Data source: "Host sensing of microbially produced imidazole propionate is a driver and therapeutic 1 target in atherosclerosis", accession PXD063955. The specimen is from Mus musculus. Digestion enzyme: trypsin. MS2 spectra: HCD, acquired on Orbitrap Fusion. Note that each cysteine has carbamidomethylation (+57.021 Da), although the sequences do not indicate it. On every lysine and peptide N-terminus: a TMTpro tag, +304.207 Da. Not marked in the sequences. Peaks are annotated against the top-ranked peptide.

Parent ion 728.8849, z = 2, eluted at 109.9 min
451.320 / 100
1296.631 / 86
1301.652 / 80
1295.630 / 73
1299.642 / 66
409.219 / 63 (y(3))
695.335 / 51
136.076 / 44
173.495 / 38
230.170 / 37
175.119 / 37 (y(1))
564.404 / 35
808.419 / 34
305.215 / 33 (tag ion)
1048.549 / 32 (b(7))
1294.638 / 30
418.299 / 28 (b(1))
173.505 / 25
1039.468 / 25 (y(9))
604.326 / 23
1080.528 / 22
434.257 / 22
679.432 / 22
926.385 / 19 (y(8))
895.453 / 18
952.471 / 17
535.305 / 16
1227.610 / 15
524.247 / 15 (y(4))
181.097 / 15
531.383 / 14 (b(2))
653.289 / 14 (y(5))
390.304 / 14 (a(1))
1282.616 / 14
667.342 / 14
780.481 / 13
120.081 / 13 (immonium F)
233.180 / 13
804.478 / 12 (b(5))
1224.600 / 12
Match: LISGEEDFSR, confident, 99%
Chemical formula: C57[13C]7H102N14[15N]2O22
Theoretical neutral mass: 1455.7530 Da
Precursor mass error: +1.5 ppm
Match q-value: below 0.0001
Protein: DCN1-like protein 5 (Dcun1d5, Q9CXV9)
Residues: 39-48
Observed mass: 1455.755 Da
Probable second peptide in the scan: ETCLSGQYCTDIK (3+), giving y(1) 451.320, b(2) 535.305, y(2) 564.404, y(3) 679.432, b(3) 695.335, y(4) 780.481, b(4) 808.419, b(5) 895.453, b(6) 952.471, b(7) 1080.528